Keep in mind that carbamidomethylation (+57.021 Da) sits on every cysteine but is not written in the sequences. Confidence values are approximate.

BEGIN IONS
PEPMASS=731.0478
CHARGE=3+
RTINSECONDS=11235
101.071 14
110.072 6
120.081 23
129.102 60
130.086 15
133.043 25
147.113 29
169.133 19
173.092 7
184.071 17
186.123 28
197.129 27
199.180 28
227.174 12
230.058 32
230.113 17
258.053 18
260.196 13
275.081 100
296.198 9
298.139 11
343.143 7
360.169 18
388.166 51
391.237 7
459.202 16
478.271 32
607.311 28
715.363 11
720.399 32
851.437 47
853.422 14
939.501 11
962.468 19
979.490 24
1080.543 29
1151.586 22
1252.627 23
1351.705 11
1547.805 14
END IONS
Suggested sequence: CNLAGKPVVTATQMLESMIK
Posterior probability: 99%
Next best: nothing close
Mods: only the fixed ones; Theoretical neutral mass: 2190.1211 Da; Mass error: +0.2 ppm; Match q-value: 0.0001; Precursor neutral mass: 2190.122 Da
Fragment ions: 147.113: y1 +K; 260.196: y2 +I; 391.237: y3 +M; 478.271: y4 +S; 607.311: y5 +E; 720.399: y6 +L; 851.437: y7 +M; 979.490: y8 +Q; 1080.543: y9 +T; 1151.586: y10 +A; 1252.627: y11 +T; 1351.705: y12 +V; 1547.805: y14 +PV; 275.081: b2 +CN; 388.166: b3 +L; 459.202: b4 +A; 939.501: b9; 129.102: y1-H2O; 130.086: y1-NH3; 962.468: y8-NH3; 258.053: b2-NH3; 133.043: a1; 360.169: a3; 169.133: internal-PV-CO; 173.092: internal-TA; 186.123: internal-GK; 197.129: internal-PV; 230.113: internal-TQ; 296.198: internal-PVV; 101.071: Q immonium

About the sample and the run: The proteins had been digested by trypsin. The experiment used Q Exactive as its mass spectrometer.